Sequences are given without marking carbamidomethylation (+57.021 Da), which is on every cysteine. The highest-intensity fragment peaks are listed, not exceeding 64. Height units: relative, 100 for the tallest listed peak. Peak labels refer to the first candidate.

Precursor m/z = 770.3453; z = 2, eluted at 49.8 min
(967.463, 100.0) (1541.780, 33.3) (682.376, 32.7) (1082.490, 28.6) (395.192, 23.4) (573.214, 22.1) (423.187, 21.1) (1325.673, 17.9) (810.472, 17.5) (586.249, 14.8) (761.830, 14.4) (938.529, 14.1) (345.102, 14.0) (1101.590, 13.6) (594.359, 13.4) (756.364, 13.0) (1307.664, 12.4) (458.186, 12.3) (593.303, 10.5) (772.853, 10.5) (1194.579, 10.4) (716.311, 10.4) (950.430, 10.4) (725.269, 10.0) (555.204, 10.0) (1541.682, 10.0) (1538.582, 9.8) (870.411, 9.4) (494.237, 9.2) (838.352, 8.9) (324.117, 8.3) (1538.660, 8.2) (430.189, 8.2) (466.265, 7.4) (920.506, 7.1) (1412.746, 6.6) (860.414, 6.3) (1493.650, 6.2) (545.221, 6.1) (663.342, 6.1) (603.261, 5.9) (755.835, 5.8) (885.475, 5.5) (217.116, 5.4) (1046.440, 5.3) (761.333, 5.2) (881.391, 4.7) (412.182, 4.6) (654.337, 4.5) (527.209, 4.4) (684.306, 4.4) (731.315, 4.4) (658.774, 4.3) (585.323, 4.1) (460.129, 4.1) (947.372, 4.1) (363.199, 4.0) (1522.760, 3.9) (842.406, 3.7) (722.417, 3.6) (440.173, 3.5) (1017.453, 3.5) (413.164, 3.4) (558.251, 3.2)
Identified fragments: {"363.199": "y3+ +STR", "494.237": "y4+ +M", "593.303": "y5+ +V", "756.364": "y6+ +Y", "870.411": "y7+ +N", "967.463": "y8+ +P", "1082.490": "y9+ +D", "345.102": "b4+", "458.186": "b5+ +L", "573.214": "b6+ +D", "947.372": "b9+ +PNY", "1046.440": "b10+ +V", "950.430": "y8-NH3+", "440.173": "b5-H2O+", "555.204": "b6-H2O+", "430.189": "a5+", "545.221": "a6+", "761.333": "parent-H2O++", "761.830": "parent-NH3++"}
ID: GGDDLDPNYVMSTR
P(correct): 99%
PTMs: none | Elemental formula: C63H98N18O25S | Precursor error: +5.8 ppm | Explained intensity: 41% | Bond coverage: 8 of 13 | Order not fixed by the main ion series: G1-D4, S12-R14

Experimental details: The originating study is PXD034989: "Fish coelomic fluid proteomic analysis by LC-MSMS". The peptides result from digestion with trypsin. Instrument of acquisition: timsTOF Pro.